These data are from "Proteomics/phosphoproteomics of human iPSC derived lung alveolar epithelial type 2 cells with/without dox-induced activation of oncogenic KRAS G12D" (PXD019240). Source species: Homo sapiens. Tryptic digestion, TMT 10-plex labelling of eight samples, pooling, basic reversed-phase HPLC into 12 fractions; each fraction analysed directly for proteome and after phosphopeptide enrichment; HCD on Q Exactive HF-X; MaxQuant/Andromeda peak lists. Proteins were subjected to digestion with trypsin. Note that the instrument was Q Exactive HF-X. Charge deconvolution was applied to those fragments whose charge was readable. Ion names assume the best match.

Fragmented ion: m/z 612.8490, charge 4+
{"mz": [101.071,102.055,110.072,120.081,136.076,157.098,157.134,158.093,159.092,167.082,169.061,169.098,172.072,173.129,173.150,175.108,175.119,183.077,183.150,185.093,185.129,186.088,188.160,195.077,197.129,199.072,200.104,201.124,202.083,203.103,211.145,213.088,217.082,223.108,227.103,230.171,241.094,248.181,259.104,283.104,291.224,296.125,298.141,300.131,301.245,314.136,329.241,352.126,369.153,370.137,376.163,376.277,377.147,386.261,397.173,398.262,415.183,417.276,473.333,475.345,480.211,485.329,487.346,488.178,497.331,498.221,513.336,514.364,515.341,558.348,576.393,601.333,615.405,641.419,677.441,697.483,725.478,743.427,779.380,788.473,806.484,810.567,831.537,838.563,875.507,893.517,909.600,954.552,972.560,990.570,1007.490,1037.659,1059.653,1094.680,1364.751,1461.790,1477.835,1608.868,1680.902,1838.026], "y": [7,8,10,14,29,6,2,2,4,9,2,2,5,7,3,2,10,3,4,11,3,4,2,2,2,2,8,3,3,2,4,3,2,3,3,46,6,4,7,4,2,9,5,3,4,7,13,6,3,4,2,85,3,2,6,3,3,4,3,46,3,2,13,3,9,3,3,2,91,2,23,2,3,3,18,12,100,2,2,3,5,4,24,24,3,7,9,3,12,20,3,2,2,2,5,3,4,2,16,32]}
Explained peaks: {"376.277": "y1", "475.345": "y2", "576.393": "y3", "677.441": "y4", "806.484": "y5", "893.517": "y6", "990.570": "y7", "329.241": "b1", "515.341": "b3", "725.478": "b5", "838.563": "b6", "909.600": "b7", "1037.659": "b8", "1094.680": "b9", "788.473": "y5-H2O", "875.507": "y6-H2O", "972.560": "y7-H2O", "398.262": "b2-H2O", "497.331": "b3-H2O", "301.245": "a1", "487.346": "a3", "697.483": "a5", "810.567": "a6", "157.098": "PS-CO internal", "157.134": "IA-CO internal", "158.093": "QG-CO internal", "167.082": "PS-H2O internal", "172.072": "GN internal", "173.129": "TV-CO internal", "175.108": "TT-CO internal", "183.150": "PL-CO internal", "185.093": "PS internal", "185.129": "IA internal", "186.088": "QG internal", "197.129": "VP internal", "199.072": "SE-H2O internal", "200.104": "AQ internal", "201.124": "TV internal", "202.083": "NS internal", "203.103": "TT internal", "211.145": "PL internal", "217.082": "SE internal", "241.094": "GNS-H2O internal", "259.104": "GNS internal", "296.125": "PSE-H2O internal", "300.131": "QGN internal", "314.136": "PSE internal", "415.183": "PSET internal", "101.071": "imm Q", "102.055": "imm E", "136.076": "imm Y", "230.171": "whole tag"}
Candidate peptides:
- (tmt)-VSVPLIAQGNSYPSETTVK(tmt), probability 0.99
Mods: a TMT 6/10/11-plex tag on the N-terminus and a TMT 6/10/11-plex tag on K19
Formula: C104[13C]8H184N24[15N]2O34
Precursor mass error: -0.3 ppm
Share of listed intensity explained: 75%
Backbone bonds with an ion: 14 of 18
Protein's organism: Homo sapiens
Precursor neutral mass: 2447.367 Da
Residues whose order the peaks leave open: S2-V3, P4-L5, N10-Y12